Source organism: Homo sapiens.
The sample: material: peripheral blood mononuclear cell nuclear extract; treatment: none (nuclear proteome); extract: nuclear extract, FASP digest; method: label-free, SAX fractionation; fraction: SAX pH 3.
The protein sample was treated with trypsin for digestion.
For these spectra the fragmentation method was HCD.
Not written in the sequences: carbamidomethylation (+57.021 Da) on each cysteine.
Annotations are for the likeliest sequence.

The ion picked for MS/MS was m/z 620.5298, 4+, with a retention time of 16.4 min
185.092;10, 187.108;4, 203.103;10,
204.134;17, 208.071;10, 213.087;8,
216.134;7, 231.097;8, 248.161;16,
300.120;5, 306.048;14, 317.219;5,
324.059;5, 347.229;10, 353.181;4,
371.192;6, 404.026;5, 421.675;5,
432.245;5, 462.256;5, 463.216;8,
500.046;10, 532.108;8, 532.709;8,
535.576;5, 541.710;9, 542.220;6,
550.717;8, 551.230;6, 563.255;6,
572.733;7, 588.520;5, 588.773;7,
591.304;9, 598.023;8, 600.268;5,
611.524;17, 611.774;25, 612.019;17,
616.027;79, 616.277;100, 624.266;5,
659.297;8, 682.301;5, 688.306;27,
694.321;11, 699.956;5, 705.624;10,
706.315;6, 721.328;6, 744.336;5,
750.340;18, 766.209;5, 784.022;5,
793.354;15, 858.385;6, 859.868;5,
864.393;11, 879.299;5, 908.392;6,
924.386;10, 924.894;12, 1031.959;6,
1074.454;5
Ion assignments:
| m/z | ion |
|---|---|
| 248.161 | y2 +TK |
| 347.229 | y3 +V |
| 462.256 | y4 +D |
| 591.304 | y5 +E |
| 793.354 | y7 +SN[Deamidated] |
| 864.393 | y8 +A |
| 694.321 | y12(2+) |
| 463.216 | y12(3+) |
| 859.868 | y15(2+) +DTD |
| 924.386 | y16(2+) +E |
| 659.297 | y17(3+) +K |
| 1031.959 | y18(2+) +S |
| 688.306 | y18(3+) |
| 721.328 | y19(3+) +V |
| 750.340 | y20(3+) +S |
| 784.022 | y21(3+) +T |
| 231.097 | b2 +ET |
| 213.087 | b2-18 |
| 300.120 | b3-18 |
| 744.336 | b7-17 |
| 858.385 | b8-18 |
| 1074.454 | b10-18 |
| 203.103 | a2 |
| 616.027 | parent-18(4+) |
| 616.277 | parent-17(4+) |
| 187.108 | int. SV |
| 216.134 | int. SK |
| 924.894 | y16(2+)+i |
First choice: ETSVSKEDTDHEEKASN[Deamidated]EDVTK
Estimated probability: 99%
Calculated mass: 2478.0882 Da
Precursor mass error: +0.8 ppm
Bonds covered: 14 of 21
Protein: PC4 and SFRS1-interacting protein (PSIP1, O75475)
Location: 114-135
Organism: Homo sapiens
Order taken from the database: D8-D10, H11-K14, S16-N17, T21-K22